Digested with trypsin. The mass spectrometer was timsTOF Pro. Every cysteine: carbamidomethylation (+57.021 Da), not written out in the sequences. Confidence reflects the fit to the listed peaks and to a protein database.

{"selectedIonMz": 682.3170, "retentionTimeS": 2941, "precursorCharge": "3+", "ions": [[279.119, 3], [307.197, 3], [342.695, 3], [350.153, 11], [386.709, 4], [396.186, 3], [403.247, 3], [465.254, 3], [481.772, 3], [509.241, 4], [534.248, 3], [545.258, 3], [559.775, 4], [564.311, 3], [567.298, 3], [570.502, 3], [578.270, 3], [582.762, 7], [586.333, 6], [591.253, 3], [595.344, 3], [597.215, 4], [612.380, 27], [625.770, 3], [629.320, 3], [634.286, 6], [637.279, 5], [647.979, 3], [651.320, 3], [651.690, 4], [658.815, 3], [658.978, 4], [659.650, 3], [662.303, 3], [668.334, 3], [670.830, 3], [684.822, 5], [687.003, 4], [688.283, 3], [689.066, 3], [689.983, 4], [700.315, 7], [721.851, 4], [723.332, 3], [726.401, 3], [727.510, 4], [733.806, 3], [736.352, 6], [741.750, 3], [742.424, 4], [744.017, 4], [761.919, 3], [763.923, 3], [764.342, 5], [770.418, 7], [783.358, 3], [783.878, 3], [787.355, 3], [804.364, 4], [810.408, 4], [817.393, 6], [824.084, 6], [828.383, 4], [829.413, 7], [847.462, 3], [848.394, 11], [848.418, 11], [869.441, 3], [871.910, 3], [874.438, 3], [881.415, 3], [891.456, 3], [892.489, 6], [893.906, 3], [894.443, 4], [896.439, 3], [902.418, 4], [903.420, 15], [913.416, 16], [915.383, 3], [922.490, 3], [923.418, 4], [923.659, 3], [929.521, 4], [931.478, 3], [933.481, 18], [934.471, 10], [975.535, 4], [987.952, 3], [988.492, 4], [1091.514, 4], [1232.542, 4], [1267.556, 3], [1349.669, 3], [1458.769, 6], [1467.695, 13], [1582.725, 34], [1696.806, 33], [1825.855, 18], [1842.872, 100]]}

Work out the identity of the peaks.
y5 at 612.38; y6 2+ at 386.71; y10 2+ at 634.29; y11 2+ at 684.82; y12 at 1467.70; y13 at 1582.73; y14 2+ at 848.42; y15 at 1842.87; b3 at 350.15; b5 at 578.27; b11 2+ at 637.28; y13-NH3 2+ at 783.36; y15-NH3 at 1825.86; y15-NH3 2+ at 913.42

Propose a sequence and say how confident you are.
1. AMFLDVTHDNECPIQVR: 0.99